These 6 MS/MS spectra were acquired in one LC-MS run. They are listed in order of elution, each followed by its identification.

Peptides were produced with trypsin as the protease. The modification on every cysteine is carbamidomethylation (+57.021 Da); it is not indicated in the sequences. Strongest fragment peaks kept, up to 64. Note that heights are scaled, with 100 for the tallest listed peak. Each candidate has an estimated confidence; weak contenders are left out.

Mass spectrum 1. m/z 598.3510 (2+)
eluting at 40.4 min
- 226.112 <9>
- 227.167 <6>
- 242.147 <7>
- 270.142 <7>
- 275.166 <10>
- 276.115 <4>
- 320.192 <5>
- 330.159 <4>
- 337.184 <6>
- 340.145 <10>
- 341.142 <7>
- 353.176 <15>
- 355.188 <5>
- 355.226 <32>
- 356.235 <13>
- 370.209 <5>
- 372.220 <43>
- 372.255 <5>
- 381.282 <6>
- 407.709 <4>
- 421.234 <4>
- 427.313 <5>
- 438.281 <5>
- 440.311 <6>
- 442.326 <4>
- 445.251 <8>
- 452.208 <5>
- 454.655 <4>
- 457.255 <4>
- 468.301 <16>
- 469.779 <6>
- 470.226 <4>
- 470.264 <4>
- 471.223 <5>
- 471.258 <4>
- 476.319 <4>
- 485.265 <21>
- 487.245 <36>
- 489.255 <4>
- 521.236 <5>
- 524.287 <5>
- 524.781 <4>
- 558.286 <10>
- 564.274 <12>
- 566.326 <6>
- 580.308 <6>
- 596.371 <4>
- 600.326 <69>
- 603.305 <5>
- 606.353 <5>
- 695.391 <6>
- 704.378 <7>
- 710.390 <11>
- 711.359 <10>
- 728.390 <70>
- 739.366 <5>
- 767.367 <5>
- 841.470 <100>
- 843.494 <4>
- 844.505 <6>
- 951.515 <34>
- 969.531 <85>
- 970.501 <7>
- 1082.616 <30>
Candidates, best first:
1. IIQIQIDPQK (prob. 0.99)
PTMs: none
Molecular formula: C54H94N14O16
Calculated mass: 1194.6972 Da
Matched intensity: 67%
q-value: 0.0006
Residues whose order the peaks leave open: Q9-K10
Peak annotations:
- 226.112 <9> = n/a
- 227.167 <6> = n/a
- 242.147 <7> = internal-IQ
- 270.142 <7> = n/a
- 275.166 <10> = y(2)
- 276.115 <4> = n/a
- 320.192 <5> = n/a
- 330.159 <4> = n/a
- 337.184 <6> = n/a
- 340.145 <10> = n/a
- 341.142 <7> = internal-DPQ
- 353.176 <15> = n/a
- 355.188 <5> = y(3)-NH3
- 355.226 <32> = b(3)
- 356.235 <13> = n/a
- 370.209 <5> = n/a
- 372.220 <43> = y(3)
- 372.255 <5> = n/a
- 381.282 <6> = n/a
- 407.709 <4> = n/a
- 421.234 <4> = y(7)^2+
- 427.313 <5> = n/a
- 438.281 <5> = n/a
- 440.311 <6> = n/a
- 442.326 <4> = n/a
- 445.251 <8> = n/a
- 452.208 <5> = n/a
- 454.655 <4> = n/a
- 457.255 <4> = n/a
- 468.301 <16> = n/a
- 469.779 <6> = n/a
- 470.226 <4> = y(4)-NH3
- 470.264 <4> = n/a
- 471.223 <5> = n/a
- 471.258 <4> = n/a
- 476.319 <4> = n/a
- 485.265 <21> = y(8)^2+
- 487.245 <36> = y(4)
- 489.255 <4> = n/a
- 521.236 <5> = n/a
- 524.287 <5> = n/a
- 524.781 <4> = n/a
- 558.286 <10> = n/a
- 564.274 <12> = n/a
- 566.326 <6> = n/a
- 580.308 <6> = n/a
- 596.371 <4> = b(5)
- 600.326 <69> = y(5)
- 603.305 <5> = n/a
- 606.353 <5> = n/a
- 695.391 <6> = n/a
- 704.378 <7> = n/a
- 710.390 <11> = y(6)-H2O
- 711.359 <10> = y(6)-NH3
- 728.390 <70> = y(6)
- 739.366 <5> = n/a
- 767.367 <5> = n/a
- 841.470 <100> = y(7)
- 843.494 <4> = n/a
- 844.505 <6> = n/a
- 951.515 <34> = y(8)-H2O
- 969.531 <85> = y(8)
- 970.501 <7> = n/a
- 1082.616 <30> = y(9)

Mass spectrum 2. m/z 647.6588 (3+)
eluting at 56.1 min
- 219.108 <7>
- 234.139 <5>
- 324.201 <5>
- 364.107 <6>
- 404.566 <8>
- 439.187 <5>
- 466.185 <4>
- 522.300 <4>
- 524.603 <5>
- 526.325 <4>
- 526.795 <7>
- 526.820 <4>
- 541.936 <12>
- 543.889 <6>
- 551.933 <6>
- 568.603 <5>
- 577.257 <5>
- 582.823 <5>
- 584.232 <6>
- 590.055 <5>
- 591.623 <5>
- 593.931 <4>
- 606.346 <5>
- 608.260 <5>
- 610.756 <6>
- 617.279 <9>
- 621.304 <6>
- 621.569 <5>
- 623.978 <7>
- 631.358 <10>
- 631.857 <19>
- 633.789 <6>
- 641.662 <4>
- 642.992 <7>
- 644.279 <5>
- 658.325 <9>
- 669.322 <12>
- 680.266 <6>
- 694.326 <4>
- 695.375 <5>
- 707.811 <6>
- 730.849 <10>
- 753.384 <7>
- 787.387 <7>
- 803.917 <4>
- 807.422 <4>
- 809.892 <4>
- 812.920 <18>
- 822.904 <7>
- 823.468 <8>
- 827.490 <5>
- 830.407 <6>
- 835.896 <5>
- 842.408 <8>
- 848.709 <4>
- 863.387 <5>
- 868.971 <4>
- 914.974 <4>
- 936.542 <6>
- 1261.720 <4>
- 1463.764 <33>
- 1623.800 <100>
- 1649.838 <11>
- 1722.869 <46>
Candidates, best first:
1. AFVCSDPDLIKFNVTSK (prob. 0.90)
PTMs: only the fixed ones
Molecular formula: C87H137N21O27S
Calculated mass: 1939.9713 Da
Matched intensity: 41%
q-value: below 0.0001
Residues whose order the peaks leave open: A1-F2, S5-D6, P7-L9, F12-K17
Peak annotations:
- 219.108 <7> = n/a
- 234.139 <5> = n/a
- 324.201 <5> = n/a
- 364.107 <6> = n/a
- 404.566 <8> = n/a
- 439.187 <5> = n/a
- 466.185 <4> = n/a
- 522.300 <4> = n/a
- 524.603 <5> = n/a
- 526.325 <4> = n/a
- 526.795 <7> = n/a
- 526.820 <4> = n/a
- 541.936 <12> = y(14)^3+
- 543.889 <6> = n/a
- 551.933 <6> = n/a
- 568.603 <5> = n/a
- 577.257 <5> = n/a
- 582.823 <5> = n/a
- 584.232 <6> = n/a
- 590.055 <5> = n/a
- 591.623 <5> = n/a
- 593.931 <4> = n/a
- 606.346 <5> = n/a
- 608.260 <5> = n/a
- 610.756 <6> = n/a
- 617.279 <9> = n/a
- 621.304 <6> = n/a
- 621.569 <5> = n/a
- 623.978 <7> = n/a
- 631.358 <10> = y(11)^2+
- 631.857 <19> = n/a
- 633.789 <6> = n/a
- 641.662 <4> = parent-H2O^3+
- 642.992 <7> = n/a
- 644.279 <5> = n/a
- 658.325 <9> = n/a
- 669.322 <12> = n/a
- 680.266 <6> = b(6)
- 694.326 <4> = n/a
- 695.375 <5> = y(6)
- 707.811 <6> = n/a
- 730.849 <10> = n/a
- 753.384 <7> = n/a
- 787.387 <7> = n/a
- 803.917 <4> = n/a
- 807.422 <4> = n/a
- 809.892 <4> = n/a
- 812.920 <18> = n/a
- 822.904 <7> = n/a
- 823.468 <8> = y(7)
- 827.490 <5> = n/a
- 830.407 <6> = n/a
- 835.896 <5> = n/a
- 842.408 <8> = n/a
- 848.709 <4> = n/a
- 863.387 <5> = n/a
- 868.971 <4> = n/a
- 914.974 <4> = n/a
- 936.542 <6> = y(8)
- 1261.720 <4> = y(11)
- 1463.764 <33> = y(13)
- 1623.800 <100> = y(14)
- 1649.838 <11> = n/a
- 1722.869 <46> = y(15)

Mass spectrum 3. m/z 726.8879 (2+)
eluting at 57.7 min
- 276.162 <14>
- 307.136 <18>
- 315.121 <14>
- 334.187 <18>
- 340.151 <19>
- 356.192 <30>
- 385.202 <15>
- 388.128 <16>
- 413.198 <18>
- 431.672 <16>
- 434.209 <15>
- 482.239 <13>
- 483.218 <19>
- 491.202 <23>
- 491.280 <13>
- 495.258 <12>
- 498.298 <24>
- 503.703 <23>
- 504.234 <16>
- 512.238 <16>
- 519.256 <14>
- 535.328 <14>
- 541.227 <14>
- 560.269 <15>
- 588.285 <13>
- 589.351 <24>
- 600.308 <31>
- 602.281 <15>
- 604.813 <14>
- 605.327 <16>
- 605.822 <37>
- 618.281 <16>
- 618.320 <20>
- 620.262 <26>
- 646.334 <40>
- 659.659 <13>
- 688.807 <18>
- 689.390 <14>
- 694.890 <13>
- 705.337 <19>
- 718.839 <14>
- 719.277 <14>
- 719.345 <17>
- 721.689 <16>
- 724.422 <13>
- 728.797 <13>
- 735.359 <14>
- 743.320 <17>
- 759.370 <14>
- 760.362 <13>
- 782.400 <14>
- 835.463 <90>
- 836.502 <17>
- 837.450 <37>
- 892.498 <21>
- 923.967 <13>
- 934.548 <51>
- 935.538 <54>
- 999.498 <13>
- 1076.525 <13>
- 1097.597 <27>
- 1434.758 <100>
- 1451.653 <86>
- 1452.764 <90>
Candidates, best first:
1. QGGLYVFTPTITR (prob. 0.90)
PTMs: none
Molecular formula: C67H105N17O19
Calculated mass: 1451.7773 Da
Matched intensity: 18%
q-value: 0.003
Residues whose order the peaks leave open: Q1-L4, F7-I11, T12-R13
Peak annotations:
- 276.162 <14> = y(2)
- 307.136 <18> = n/a
- 315.121 <14> = n/a
- 334.187 <18> = n/a
- 340.151 <19> = n/a
- 356.192 <30> = b(4)
- 385.202 <15> = n/a
- 388.128 <16> = n/a
- 413.198 <18> = n/a
- 431.672 <16> = n/a
- 434.209 <15> = n/a
- 482.239 <13> = n/a
- 483.218 <19> = n/a
- 491.202 <23> = n/a
- 491.280 <13> = n/a
- 495.258 <12> = n/a
- 498.298 <24> = n/a
- 503.703 <23> = n/a
- 504.234 <16> = n/a
- 512.238 <16> = n/a
- 519.256 <14> = b(5)
- 535.328 <14> = n/a
- 541.227 <14> = n/a
- 560.269 <15> = n/a
- 588.285 <13> = n/a
- 589.351 <24> = n/a
- 600.308 <31> = b(6)-H2O
- 602.281 <15> = n/a
- 604.813 <14> = n/a
- 605.327 <16> = n/a
- 605.822 <37> = n/a
- 618.281 <16> = n/a
- 618.320 <20> = b(6)
- 620.262 <26> = n/a
- 646.334 <40> = n/a
- 659.659 <13> = n/a
- 688.807 <18> = n/a
- 689.390 <14> = n/a
- 694.890 <13> = n/a
- 705.337 <19> = n/a
- 718.839 <14> = n/a
- 719.277 <14> = n/a
- 719.345 <17> = n/a
- 721.689 <16> = n/a
- 724.422 <13> = n/a
- 728.797 <13> = n/a
- 735.359 <14> = n/a
- 743.320 <17> = n/a
- 759.370 <14> = n/a
- 760.362 <13> = n/a
- 782.400 <14> = n/a
- 835.463 <90> = y(7)
- 836.502 <17> = n/a
- 837.450 <37> = n/a
- 892.498 <21> = n/a
- 923.967 <13> = n/a
- 934.548 <51> = y(8)
- 935.538 <54> = n/a
- 999.498 <13> = n/a
- 1076.525 <13> = n/a
- 1097.597 <27> = y(9)
- 1434.758 <100> = n/a
- 1451.653 <86> = n/a
- 1452.764 <90> = n/a

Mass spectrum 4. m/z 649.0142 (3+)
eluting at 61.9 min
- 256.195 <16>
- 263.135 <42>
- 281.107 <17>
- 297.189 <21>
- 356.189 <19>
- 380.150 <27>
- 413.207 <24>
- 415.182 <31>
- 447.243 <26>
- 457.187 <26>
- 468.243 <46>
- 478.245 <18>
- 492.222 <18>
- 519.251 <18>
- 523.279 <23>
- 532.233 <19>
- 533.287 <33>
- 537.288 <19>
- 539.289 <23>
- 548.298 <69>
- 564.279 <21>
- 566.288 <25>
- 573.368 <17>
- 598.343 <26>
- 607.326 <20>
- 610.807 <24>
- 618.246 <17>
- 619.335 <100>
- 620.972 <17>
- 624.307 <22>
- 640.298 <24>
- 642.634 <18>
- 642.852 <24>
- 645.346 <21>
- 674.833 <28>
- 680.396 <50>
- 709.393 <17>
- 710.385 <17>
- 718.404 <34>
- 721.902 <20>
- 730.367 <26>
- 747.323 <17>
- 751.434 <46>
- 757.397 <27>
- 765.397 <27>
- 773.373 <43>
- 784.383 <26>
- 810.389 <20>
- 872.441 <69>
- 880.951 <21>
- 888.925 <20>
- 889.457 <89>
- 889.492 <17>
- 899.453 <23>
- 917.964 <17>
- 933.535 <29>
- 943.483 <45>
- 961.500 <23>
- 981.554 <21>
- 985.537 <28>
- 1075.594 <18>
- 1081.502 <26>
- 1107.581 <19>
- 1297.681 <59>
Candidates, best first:
1. AAYPELQVIAGNVATGAATK (prob. 0.90)
PTMs: none
Molecular formula: C86H141N23O28
Calculated mass: 1944.0316 Da
Matched intensity: 32%
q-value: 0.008
Residues whose order the peaks leave open: A1-E5, L6-Q7, G11-N12, T15-K20
Peak annotations:
- 256.195 <16> = n/a
- 263.135 <42> = n/a
- 281.107 <17> = n/a
- 297.189 <21> = n/a
- 356.189 <19> = internal-IAGN
- 380.150 <27> = n/a
- 413.207 <24> = n/a
- 415.182 <31> = n/a
- 447.243 <26> = n/a
- 457.187 <26> = n/a
- 468.243 <46> = internal-PELQ
- 478.245 <18> = n/a
- 492.222 <18> = n/a
- 519.251 <18> = n/a
- 523.279 <23> = n/a
- 532.233 <19> = b(5)
- 533.287 <33> = n/a
- 537.288 <19> = y(12)^2+
- 539.289 <23> = n/a
- 548.298 <69> = y(6)
- 564.279 <21> = n/a
- 566.288 <25> = n/a
- 573.368 <17> = n/a
- 598.343 <26> = n/a
- 607.326 <20> = n/a
- 610.807 <24> = n/a
- 618.246 <17> = n/a
- 619.335 <100> = y(7)
- 620.972 <17> = n/a
- 624.307 <22> = n/a
- 640.298 <24> = n/a
- 642.634 <18> = n/a
- 642.852 <24> = n/a
- 645.346 <21> = n/a
- 674.833 <28> = n/a
- 680.396 <50> = n/a
- 709.393 <17> = n/a
- 710.385 <17> = n/a
- 718.404 <34> = y(8)
- 721.902 <20> = n/a
- 730.367 <26> = n/a
- 747.323 <17> = n/a
- 751.434 <46> = n/a
- 757.397 <27> = n/a
- 765.397 <27> = n/a
- 773.373 <43> = b(7)
- 784.383 <26> = n/a
- 810.389 <20> = n/a
- 872.441 <69> = b(8)
- 880.951 <21> = n/a
- 888.925 <20> = n/a
- 889.457 <89> = y(10)
- 889.492 <17> = n/a
- 899.453 <23> = n/a
- 917.964 <17> = n/a
- 933.535 <29> = n/a
- 943.483 <45> = y(11)-NH3
- 961.500 <23> = n/a
- 981.554 <21> = n/a
- 985.537 <28> = b(9)
- 1075.594 <18> = n/a
- 1081.502 <26> = n/a
- 1107.581 <19> = n/a
- 1297.681 <59> = n/a

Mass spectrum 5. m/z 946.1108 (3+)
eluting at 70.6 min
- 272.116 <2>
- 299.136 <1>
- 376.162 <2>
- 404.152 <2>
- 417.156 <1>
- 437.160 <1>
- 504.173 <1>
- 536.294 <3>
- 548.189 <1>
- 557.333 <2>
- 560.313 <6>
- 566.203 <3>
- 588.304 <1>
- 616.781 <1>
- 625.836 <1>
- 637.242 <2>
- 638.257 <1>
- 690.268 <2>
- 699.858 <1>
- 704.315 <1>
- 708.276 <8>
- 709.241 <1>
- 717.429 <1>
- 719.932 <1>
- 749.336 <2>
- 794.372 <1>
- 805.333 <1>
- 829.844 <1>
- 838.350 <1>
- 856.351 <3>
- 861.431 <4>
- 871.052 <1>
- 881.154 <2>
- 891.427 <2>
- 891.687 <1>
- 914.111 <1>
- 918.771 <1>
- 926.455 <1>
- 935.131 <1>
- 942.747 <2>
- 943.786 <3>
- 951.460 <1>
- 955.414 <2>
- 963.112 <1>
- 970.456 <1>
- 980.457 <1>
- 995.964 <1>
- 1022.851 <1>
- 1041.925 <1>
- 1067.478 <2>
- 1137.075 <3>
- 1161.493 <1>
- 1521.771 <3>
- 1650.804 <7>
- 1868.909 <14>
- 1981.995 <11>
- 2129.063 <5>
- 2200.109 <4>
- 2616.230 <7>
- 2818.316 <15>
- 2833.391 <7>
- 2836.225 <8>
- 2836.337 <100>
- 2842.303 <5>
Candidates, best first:
1. GYTDEAAFIFAETDGEPHNTITPIAR (prob. 0.90)
PTMs: none
Molecular formula: C126H186N32O43
Calculated mass: 2835.3352 Da
Matched intensity: 65%
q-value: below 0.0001
Residues whose order the peaks leave open: G1-Y2, T3-D4, T13-E16, P17-I21, T22-R26
Peak annotations:
- 272.116 <2> = n/a
- 299.136 <1> = n/a
- 376.162 <2> = n/a
- 404.152 <2> = n/a
- 417.156 <1> = n/a
- 437.160 <1> = b(4)
- 504.173 <1> = n/a
- 536.294 <3> = n/a
- 548.189 <1> = b(5)-H2O
- 557.333 <2> = y(5)
- 560.313 <6> = y(10)^2+
- 566.203 <3> = b(5)
- 588.304 <1> = n/a
- 616.781 <1> = n/a
- 625.836 <1> = n/a
- 637.242 <2> = b(6)
- 638.257 <1> = n/a
- 690.268 <2> = b(7)-H2O
- 699.858 <1> = n/a
- 704.315 <1> = n/a
- 708.276 <8> = b(7)
- 709.241 <1> = n/a
- 717.429 <1> = n/a
- 719.932 <1> = n/a
- 749.336 <2> = n/a
- 794.372 <1> = n/a
- 805.333 <1> = n/a
- 829.844 <1> = n/a
- 838.350 <1> = n/a
- 856.351 <3> = n/a
- 861.431 <4> = y(16)^2+
- 871.052 <1> = n/a
- 881.154 <2> = n/a
- 891.427 <2> = n/a
- 891.687 <1> = n/a
- 914.111 <1> = n/a
- 918.771 <1> = n/a
- 926.455 <1> = y(17)-NH3^2+
- 935.131 <1> = n/a
- 942.747 <2> = n/a
- 943.786 <3> = n/a
- 951.460 <1> = n/a
- 955.414 <2> = n/a
- 963.112 <1> = n/a
- 970.456 <1> = n/a
- 980.457 <1> = n/a
- 995.964 <1> = n/a
- 1022.851 <1> = n/a
- 1041.925 <1> = n/a
- 1067.478 <2> = n/a
- 1137.075 <3> = n/a
- 1161.493 <1> = n/a
- 1521.771 <3> = y(14)
- 1650.804 <7> = y(15)
- 1868.909 <14> = y(17)
- 1981.995 <11> = y(18)
- 2129.063 <5> = y(19)
- 2200.109 <4> = y(20)
- 2616.230 <7> = y(24)
- 2818.316 <15> = n/a
- 2833.391 <7> = n/a
- 2836.225 <8> = n/a
- 2836.337 <100> = parent
- 2842.303 <5> = n/a

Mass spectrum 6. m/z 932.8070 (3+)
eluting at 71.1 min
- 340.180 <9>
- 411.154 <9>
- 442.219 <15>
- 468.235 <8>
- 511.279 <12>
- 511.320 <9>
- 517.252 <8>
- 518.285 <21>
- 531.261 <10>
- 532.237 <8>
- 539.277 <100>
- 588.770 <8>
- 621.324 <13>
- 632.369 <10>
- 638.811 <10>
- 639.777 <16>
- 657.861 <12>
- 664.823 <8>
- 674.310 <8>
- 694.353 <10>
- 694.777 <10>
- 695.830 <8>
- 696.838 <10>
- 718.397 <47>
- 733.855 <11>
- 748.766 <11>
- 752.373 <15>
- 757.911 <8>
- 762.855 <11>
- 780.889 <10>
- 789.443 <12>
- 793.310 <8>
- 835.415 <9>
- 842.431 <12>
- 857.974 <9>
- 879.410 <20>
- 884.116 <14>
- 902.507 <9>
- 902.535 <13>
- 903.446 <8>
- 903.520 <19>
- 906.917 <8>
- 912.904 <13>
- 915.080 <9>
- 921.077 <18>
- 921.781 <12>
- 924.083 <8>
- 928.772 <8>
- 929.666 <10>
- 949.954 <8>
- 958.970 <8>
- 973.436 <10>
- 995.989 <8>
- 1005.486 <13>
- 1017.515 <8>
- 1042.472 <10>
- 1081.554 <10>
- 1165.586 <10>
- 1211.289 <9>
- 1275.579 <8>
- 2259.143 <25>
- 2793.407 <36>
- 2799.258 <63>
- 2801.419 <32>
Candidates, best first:
1. AGEPLAPGANPSYGAEQNGLLASLNSVAK (prob. 0.90)
PTMs: none
Molecular formula: C121H194N34O42
Calculated mass: 2795.4090 Da
Matched intensity: 25%
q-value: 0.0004
Residues whose order the peaks leave open: A1-L5, P7-G14, A15-E16, Q17-L20, S23-L24, N25-K29
Peak annotations:
- 340.180 <9> = n/a
- 411.154 <9> = n/a
- 442.219 <15> = n/a
- 468.235 <8> = b(5)
- 511.279 <12> = a(6)
- 511.320 <9> = n/a
- 517.252 <8> = n/a
- 518.285 <21> = y(5)
- 531.261 <10> = n/a
- 532.237 <8> = n/a
- 539.277 <100> = b(6)
- 588.770 <8> = n/a
- 621.324 <13> = n/a
- 632.369 <10> = n/a
- 638.811 <10> = n/a
- 639.777 <16> = n/a
- 657.861 <12> = y(13)^2+
- 664.823 <8> = n/a
- 674.310 <8> = n/a
- 694.353 <10> = n/a
- 694.777 <10> = n/a
- 695.830 <8> = n/a
- 696.838 <10> = n/a
- 718.397 <47> = y(7)
- 733.855 <11> = n/a
- 748.766 <11> = n/a
- 752.373 <15> = n/a
- 757.911 <8> = y(15)^2+
- 762.855 <11> = n/a
- 780.889 <10> = n/a
- 789.443 <12> = y(8)
- 793.310 <8> = n/a
- 835.415 <9> = n/a
- 842.431 <12> = n/a
- 857.974 <9> = n/a
- 879.410 <20> = n/a
- 884.116 <14> = n/a
- 902.507 <9> = n/a
- 902.535 <13> = y(9)
- 903.446 <8> = n/a
- 903.520 <19> = n/a
- 906.917 <8> = n/a
- 912.904 <13> = n/a
- 915.080 <9> = n/a
- 921.077 <18> = n/a
- 921.781 <12> = n/a
- 924.083 <8> = n/a
- 928.772 <8> = n/a
- 929.666 <10> = n/a
- 949.954 <8> = n/a
- 958.970 <8> = n/a
- 973.436 <10> = n/a
- 995.989 <8> = n/a
- 1005.486 <13> = n/a
- 1017.515 <8> = n/a
- 1042.472 <10> = n/a
- 1081.554 <10> = n/a
- 1165.586 <10> = n/a
- 1211.289 <9> = n/a
- 1275.579 <8> = n/a
- 2259.143 <25> = n/a
- 2793.407 <36> = n/a
- 2799.258 <63> = n/a
- 2801.419 <32> = n/a